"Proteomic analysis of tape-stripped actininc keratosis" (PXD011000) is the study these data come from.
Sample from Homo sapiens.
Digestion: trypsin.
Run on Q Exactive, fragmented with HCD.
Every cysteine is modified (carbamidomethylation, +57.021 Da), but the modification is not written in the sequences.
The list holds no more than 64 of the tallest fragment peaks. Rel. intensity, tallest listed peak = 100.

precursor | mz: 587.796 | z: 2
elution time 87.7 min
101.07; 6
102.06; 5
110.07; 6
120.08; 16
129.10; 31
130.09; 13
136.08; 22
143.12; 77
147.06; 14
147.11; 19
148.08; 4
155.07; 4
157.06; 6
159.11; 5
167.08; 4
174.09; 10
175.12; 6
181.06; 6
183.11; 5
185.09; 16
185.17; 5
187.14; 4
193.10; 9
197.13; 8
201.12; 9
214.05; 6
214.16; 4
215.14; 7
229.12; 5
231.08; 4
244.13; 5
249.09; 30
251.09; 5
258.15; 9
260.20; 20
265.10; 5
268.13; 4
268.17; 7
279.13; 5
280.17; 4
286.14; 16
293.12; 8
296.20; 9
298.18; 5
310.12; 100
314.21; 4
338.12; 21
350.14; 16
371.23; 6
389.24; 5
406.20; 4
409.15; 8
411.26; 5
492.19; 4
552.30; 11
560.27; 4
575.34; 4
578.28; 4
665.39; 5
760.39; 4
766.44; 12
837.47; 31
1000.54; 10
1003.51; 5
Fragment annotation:
102.06,imm E
129.10,y1-H2O
130.09,y1-NH3
136.08,imm Y
147.06,a1
147.11,y1
187.14,int. TI-CO
197.13,int. TI-H2O
215.14,int. TI
260.20,y2
310.12,a2
338.12,b2
371.23,y3-H2O
389.24,y3
406.20,int. IYE
409.15,b3
492.19,b4-H2O
552.30,y4
665.39,y5
766.44,y6
837.47,y7
1000.54,y8
What it could be:
* [Carbamyl]-MYATIYELK 0.85
* anything else 0.15
Mods: carbamylation on the N-terminus; Backbone bonds with an ion: 8 of 8; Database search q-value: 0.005; From protein: Neutrophil gelatinase-associated lipocalin (LCN2, P80188); Measured neutral mass: 1173.577 Da; Residues the ladder does not order: none